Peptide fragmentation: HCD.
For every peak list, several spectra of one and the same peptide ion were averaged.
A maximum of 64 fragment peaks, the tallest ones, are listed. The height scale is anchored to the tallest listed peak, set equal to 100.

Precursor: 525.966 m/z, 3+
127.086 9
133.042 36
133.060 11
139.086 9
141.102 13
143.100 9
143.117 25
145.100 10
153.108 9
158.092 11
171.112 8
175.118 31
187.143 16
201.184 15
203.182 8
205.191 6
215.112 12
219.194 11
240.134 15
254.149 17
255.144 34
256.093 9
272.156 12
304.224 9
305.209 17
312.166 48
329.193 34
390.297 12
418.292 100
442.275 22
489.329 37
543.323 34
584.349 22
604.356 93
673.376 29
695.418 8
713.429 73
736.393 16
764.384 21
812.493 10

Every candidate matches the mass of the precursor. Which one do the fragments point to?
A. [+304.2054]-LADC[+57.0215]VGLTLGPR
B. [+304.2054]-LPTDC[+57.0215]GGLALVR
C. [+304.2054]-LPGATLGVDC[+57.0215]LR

A - [+304.2054]-LADC[+57.0215]VGLTLGPR. Series b and y, matched ions: 10 for A, 2 for B and 2 for C.

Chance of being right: 99%
Fragment annotation: 175.118 [y1] | 329.193 [y3] | 442.275 [y4] | 543.323 [y5] | 713.429 [y7] | 812.493 [y8] | 418.292 [b1] | 489.329 [b2] | 604.356 [b3] | 764.384 [b4] | 158.092 [y1-NH3] | 255.144 [y2-NH3] | 312.166 [y3-NH3] | 695.418 [y7-H2O] | 390.297 [a1] | 736.393 [a4] | 143.117 [internal GL-CO] | 171.112 [internal GL] | 254.149 [internal GLT-H2O] | 272.156 [internal GLT] | 133.042 [imm C(cam)] | 305.209 [tag ion]